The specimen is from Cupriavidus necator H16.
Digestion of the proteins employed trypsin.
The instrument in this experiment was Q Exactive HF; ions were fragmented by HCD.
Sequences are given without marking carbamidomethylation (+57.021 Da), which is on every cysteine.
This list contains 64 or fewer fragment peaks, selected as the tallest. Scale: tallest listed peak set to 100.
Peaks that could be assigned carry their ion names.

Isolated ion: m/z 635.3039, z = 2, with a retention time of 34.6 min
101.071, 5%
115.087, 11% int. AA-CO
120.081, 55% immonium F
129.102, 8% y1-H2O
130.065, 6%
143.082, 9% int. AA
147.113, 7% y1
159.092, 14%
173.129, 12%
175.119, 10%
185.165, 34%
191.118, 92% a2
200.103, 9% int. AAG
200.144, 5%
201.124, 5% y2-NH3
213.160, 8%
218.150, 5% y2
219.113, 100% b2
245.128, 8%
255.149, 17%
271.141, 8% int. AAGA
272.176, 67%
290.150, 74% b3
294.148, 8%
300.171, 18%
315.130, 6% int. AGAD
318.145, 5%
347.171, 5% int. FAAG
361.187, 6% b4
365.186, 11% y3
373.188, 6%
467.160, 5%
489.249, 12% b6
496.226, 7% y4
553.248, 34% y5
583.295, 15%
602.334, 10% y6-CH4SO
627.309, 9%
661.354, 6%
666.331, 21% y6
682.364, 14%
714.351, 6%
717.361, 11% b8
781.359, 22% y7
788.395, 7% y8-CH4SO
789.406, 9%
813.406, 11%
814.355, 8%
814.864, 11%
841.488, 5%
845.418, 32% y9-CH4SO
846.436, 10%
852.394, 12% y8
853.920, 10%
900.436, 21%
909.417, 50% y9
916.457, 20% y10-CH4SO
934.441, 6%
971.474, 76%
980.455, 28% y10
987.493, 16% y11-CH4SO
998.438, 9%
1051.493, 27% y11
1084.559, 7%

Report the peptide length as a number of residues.
The peptide is 13 residues long.

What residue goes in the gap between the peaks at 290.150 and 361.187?
The spacing comes out at 71.037. That corresponds to alanine (A), residue mass 71.037.

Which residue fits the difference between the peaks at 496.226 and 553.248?
The spacing of 57.022 matches glycine (G), whose residue mass is 57.021.

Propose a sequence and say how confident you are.
AFAAGADIGMM[Oxidation]AK (probable, 95%) / AFAAGADIGM[Oxidation]MAK (outside chance, 5%)
These differ only in where the modification sits.
Further peaks fit a co-eluting peptide: WIASMVAEAHR, 2+, precursor 635.82. Ions: 175.119 -> y1 | 300.171 -> b2 | 583.295 -> y5 | 682.364 -> y6 | 813.406 -> y7 | 900.436 -> y8 | 971.474 -> y9 | 1084.559 -> y10